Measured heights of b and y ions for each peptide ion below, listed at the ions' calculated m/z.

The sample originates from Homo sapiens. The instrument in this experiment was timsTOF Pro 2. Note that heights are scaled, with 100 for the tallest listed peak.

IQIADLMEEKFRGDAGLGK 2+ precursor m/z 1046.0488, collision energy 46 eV
242.150 100 [b2]
445.277 49 [y5]
541.298 36 [b5]
560.304 41 [y6]
617.325 61 [y7]
654.382 41 [b6]
914.465 42 [b8]
1048.590 43 [y10]
1665.827 8 [y15]

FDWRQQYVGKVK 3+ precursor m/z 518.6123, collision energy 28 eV
431.204 34 [b6++]
431.298 58 [y4]
530.366 73 [y5]
553.327 100 [y9++]
605.283 30 [b4]
646.367 76 [y10++]
693.429 35 [y6]
703.881 93 [y11++]
704.362 46 [b11++]
733.342 51 [b5]
861.400 25 [b6]
949.547 23 [y8]
1123.532 73 [b8]

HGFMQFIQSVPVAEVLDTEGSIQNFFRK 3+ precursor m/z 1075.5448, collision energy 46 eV
548.799 31 [y9++]
588.287 52 [b10++]
663.844 60 [y11++]
721.357 69 [y12++]
748.324 36 [b6]
827.433 80 [y14++]
835.922 82 [b15++]
839.452 45 [y6]
861.408 33 [b7]
989.466 53 [b8]
1039.568 48 [y8]
1075.068 51 [y19++]
1076.498 100 [b9]
1118.584 31 [y20++]
1137.049 51 [b21++]
1175.567 37 [b10]
1225.632 66 [y10]
1272.619 56 [b11]
1314.642 56 [b24++]
1441.707 46 [y12]
1442.725 32 [b13]
1554.791 20 [y13]

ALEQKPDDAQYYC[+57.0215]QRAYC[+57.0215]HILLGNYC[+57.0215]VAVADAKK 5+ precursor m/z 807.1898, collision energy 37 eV
275.208 14 [y2]
314.171 10 [b3]
316.192 10 [y6++]
346.245 30 [y3]
351.711 31 [y7++]
401.245 12 [y8++]
442.230 29 [b4]
449.219 32 [b8++]
461.272 29 [y4]
481.260 25 [y9++]
484.738 38 [b9++]
532.309 100 [y5]
548.767 38 [b10++]
562.792 25 [y10++]
570.325 16 [b5]
630.299 24 [b11++]
631.377 96 [y6]
648.324 24 [y12++]
702.414 75 [y7]
704.866 21 [y13++]
711.830 15 [b12++]
761.408 26 [y14++]
782.404 25 [b7]
801.483 64 [y8]
817.950 35 [y15++]
855.875 20 [b14++]
886.480 18 [y16++]
897.431 35 [b8]
933.926 26 [b15++]
961.514 32 [y9]
968.468 27 [b9]
969.444 12 [b16++]
1050.976 25 [b17++]
1096.527 20 [b10]
1124.577 14 [y10]
1130.991 26 [b18++]
1199.521 25 [b19++]
1238.620 9 [y11]
1256.063 13 [b20++]
1259.590 15 [b11]
1295.641 13 [y12]
1312.605 12 [b21++]
1369.147 14 [b22++]
1408.725 22 [y13]

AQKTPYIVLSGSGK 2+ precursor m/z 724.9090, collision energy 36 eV
328.198 44 [b3]
348.188 27 [y4]
429.246 100 [b4]
435.220 19 [y5]
548.304 50 [y6]
647.372 24 [y7]
689.362 55 [b6]
760.456 30 [y8]
802.446 26 [b7]
923.520 21 [y9]
1014.598 37 [b9]
1020.572 71 [y10]
1121.620 86 [y11]
1245.684 23 [b12]
1249.715 31 [y12]

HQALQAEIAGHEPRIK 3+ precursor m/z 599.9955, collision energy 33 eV
266.125 20 [b2]
289.656 41 [b5++]
325.174 45 [b6++]
337.162 15 [b3]
389.696 45 [b7++]
390.230 32 [y6++]
418.741 39 [y7++]
450.246 52 [b4]
454.259 36 [y8++]
510.801 100 [y9++]
513.351 35 [y4]
575.322 26 [y10++]
578.305 36 [b5]
578.797 41 [b11++]
610.841 40 [y11++]
642.393 21 [y5]
643.318 49 [b12++]
649.342 27 [b6]
674.870 31 [y12++]
731.412 29 [y13++]
766.931 32 [y14++]
769.895 30 [b14++]
778.384 52 [b7]
779.452 30 [y6]
830.960 69 [y15++]
836.474 40 [y7]
891.468 37 [b8]
907.511 66 [y8]
962.505 19 [b9]
1019.527 13 [b10]
1020.595 15 [y9]
1149.637 28 [y10]
1220.675 36 [y11]
1348.733 17 [y12]
1461.817 19 [y13]

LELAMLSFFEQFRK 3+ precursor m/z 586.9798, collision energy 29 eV
243.134 79 [b2]
303.214 63 [y2]
356.218 42 [b3]
450.282 38 [y3]
501.264 66 [y7++]
558.296 32 [b5]
578.341 31 [y4]
601.322 52 [y9++]
666.842 69 [y10++]
702.361 87 [y11++]
707.383 70 [y5]
758.903 100 [y12++]
823.424 64 [y13++]
854.452 66 [y6]
1001.520 51 [y7]
1088.552 49 [y8]
1181.591 40 [b10]
1201.636 49 [y9]
1332.677 23 [y10]
1403.714 15 [y11]

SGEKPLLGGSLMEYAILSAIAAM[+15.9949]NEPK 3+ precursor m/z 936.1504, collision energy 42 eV
244.166 55 [y2]
487.251 40 [y4]
520.293 44 [b11++]
580.803 91 [y11++]
612.335 18 [b6]
634.286 12 [y5]
637.345 17 [y12++]
650.334 90 [b13++]
705.324 44 [y6]
725.419 40 [b7]
731.866 45 [b14++]
754.395 100 [y14++]
767.385 67 [b15++]
776.361 48 [y7]
823.927 47 [b16++]
839.462 40 [b9]
880.469 38 [b17++]
889.445 82 [y8]
923.985 59 [b18++]
926.494 20 [b10]
940.978 13 [y17++]
960.482 19 [y9]
1013.005 24 [y19++]
1016.045 10 [b20++]
1039.578 54 [b11]
1047.514 37 [y10]
1051.564 51 [b21++]
1160.598 32 [y11]
1160.600 26 [b23++]
1170.619 5 [b12]
1203.126 40 [y23++]
1273.682 46 [y12]
1299.661 19 [b13]
1331.695 41 [y25++]
1507.782 25 [y14]
1533.762 22 [b15]

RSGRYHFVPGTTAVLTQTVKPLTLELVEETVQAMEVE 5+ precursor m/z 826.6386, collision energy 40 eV
247.129 47 [y2]
578.249 100 [y5]
579.302 38 [b10++]
680.349 81 [b12++]
715.868 89 [b13++]
757.385 40 [b6]
765.402 74 [b14++]
805.376 30 [y7]
821.944 76 [b15++]
872.468 44 [b16++]
987.021 69 [b18++]
1029.537 37 [y18++]
1036.555 65 [b19++]
1100.575 79 [b9]
1100.603 33 [b20++]
1205.671 39 [b22++]

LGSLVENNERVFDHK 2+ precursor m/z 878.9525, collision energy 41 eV
258.145 31 [b3]
284.172 64 [y2]
371.229 61 [b4]
399.199 39 [y3]
470.297 79 [b5]
546.267 41 [y4]
599.340 100 [b6]
713.383 69 [b7]
801.437 50 [y6]
1158.565 76 [y9]
1211.638 43 [b11]
1358.706 42 [b12]
1386.676 85 [y11]
1473.733 77 [b13]

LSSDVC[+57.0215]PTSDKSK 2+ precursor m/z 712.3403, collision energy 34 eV
234.145 90 [y2]
362.240 87 [y3]
403.182 94 [b4]
502.251 100 [b5]
564.299 65 [y5]
662.281 62 [b6]
665.346 64 [y6]
762.399 26 [y7]
922.430 88 [y8]
1223.557 24 [y11]
1277.568 84 [b12]

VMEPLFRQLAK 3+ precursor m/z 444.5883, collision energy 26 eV
438.277 95 [y7++]
459.293 56 [y4]
486.803 100 [y8++]
551.324 80 [y9++]
615.394 35 [y5]
616.845 68 [y10++]
762.462 64 [y6]
875.546 80 [y7]
972.599 54 [y8]